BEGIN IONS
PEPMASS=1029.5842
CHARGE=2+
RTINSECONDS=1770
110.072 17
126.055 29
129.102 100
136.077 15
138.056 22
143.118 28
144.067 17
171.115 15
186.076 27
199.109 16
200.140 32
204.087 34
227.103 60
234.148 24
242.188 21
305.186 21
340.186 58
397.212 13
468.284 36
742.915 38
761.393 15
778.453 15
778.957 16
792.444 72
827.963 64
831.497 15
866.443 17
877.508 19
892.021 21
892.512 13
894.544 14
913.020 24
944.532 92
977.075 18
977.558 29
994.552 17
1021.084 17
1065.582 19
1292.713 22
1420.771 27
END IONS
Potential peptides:
1. AVPELKKNIAKGEEFVAKS (fairly high)
Molecular formula: C93H156N24O28 | Error: +0.9 ppm | Source protein: Malate dehydrogenase, mitochondrial (LOC103509286, A0A3Q0IXQ7) | Location: 231-249 | Species: Diaphorina citri | Neutral mass: 2057.154 Da | Residues the ladder does not order: A1-V2, P3-E4, L5-K6, N8-I9, A10-K11, G12-F15
Marked peaks: y2 234.148, y3 305.186, y8 866.443, y10 1065.582, y12 1292.713, y13 1420.771, y15^2+ 831.497, y17^2+ 944.532, b2 171.115, b4 397.212, b15^2+ 827.963, b16^2+ 877.508, b17^2+ 913.020, b18^2+ 977.075, a2 143.118, parent-NH3^2+ 1021.084, int(PELK) 468.284

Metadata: Organism(s): Diaphorina citri. No protease was added before measurement. The peptides were measured on Orbitrap Fusion Lumos.